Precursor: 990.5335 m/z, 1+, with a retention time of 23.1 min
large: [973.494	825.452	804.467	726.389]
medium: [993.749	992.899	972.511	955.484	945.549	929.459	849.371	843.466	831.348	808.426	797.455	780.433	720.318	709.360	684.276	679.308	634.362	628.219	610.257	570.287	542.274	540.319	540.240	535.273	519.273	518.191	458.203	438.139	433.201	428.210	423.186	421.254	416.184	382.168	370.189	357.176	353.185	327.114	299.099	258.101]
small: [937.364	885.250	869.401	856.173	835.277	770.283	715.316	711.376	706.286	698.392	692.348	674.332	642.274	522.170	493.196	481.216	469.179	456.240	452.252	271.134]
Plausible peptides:
1. GEAVVNRVF, probability 99%
Modified residues: none | Molecular formula: C44H71N13O13 | Theoretical neutral mass: 989.5294 Da | Share of listed intensity explained: 45% | Cleavages seen: 7 of 8 | Protein: Proteasome subunit beta type-9 (PSMB9, P28065) | Protein positions: 43-51
Peak assignments:
421.25,y3
634.36,y5
804.47,y7
258.10,b3
357.18,b4
456.24,b5
570.29,b6
726.39,b7
825.45,b8
709.36,b7-NH3
808.43,b8-NH3
698.39,a7
797.46,a8
972.51,precursor-H2O
973.49,precursor-NH3

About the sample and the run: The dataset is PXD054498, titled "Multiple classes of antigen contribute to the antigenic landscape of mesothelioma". Species sampled: Homo sapiens. Sample conditions: material: pleural effusion cells; clinical group: epithelioid malignant pleural mesothelioma; extract: HLA class I peptides (W6/32 immunoprecipitation). Take into account that no protease digestion was applied to these peptides. Measured on Bruker Daltonics timsTOF series.